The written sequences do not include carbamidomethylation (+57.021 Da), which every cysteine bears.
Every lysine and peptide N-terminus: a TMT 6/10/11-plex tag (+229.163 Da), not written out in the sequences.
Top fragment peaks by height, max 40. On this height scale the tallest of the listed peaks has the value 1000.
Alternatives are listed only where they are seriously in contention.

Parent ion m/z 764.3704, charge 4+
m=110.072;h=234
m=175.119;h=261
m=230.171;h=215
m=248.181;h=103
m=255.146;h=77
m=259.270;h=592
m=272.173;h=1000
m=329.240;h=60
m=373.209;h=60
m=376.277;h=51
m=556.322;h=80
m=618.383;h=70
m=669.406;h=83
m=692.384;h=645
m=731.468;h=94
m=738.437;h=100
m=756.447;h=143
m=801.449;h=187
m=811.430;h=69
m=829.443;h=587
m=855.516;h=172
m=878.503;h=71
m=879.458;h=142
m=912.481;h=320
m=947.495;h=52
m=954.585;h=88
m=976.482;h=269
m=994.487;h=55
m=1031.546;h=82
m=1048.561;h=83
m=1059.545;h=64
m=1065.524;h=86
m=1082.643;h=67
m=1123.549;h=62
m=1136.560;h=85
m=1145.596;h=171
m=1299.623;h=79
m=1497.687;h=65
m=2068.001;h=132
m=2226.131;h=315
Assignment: VFTDHM[Oxidation]FVM[Oxidation]DYAADKGWYDPR
Confidence: very likely, 90%
Competing matches: none in contention
Elemental formula: C134[13C]8H202N30[15N]2O39S2
Theoretical neutral mass: 3053.4457 Da
Error: +2.2 ppm
Neutral mass: 3053.452 Da
Order taken from the database: F2-D4, V8-D19
Interpreted peaks: 175.119 [y1], 272.173 [y2], 329.240 [b1], 692.384 [b4], 829.443 [b5], 976.482 [b6], 1123.549 [b7], 255.146 [y2-NH3], 811.430 [b5-H2O], 912.481 [b6-CH4SO], 1059.545 [b7-CH4SO], 801.449 [a5], 110.072 [imm H], 230.171 [tag ion]

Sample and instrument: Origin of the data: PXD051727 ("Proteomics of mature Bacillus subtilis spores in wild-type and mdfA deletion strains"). Taxonomy: Bacillus subtilis PY79. Sample details: strain: PY79; material: mature spores; extract: high pH reversed-phase peptide fraction; fraction: 5. Enzyme: trypsin. Data acquired on Orbitrap Fusion.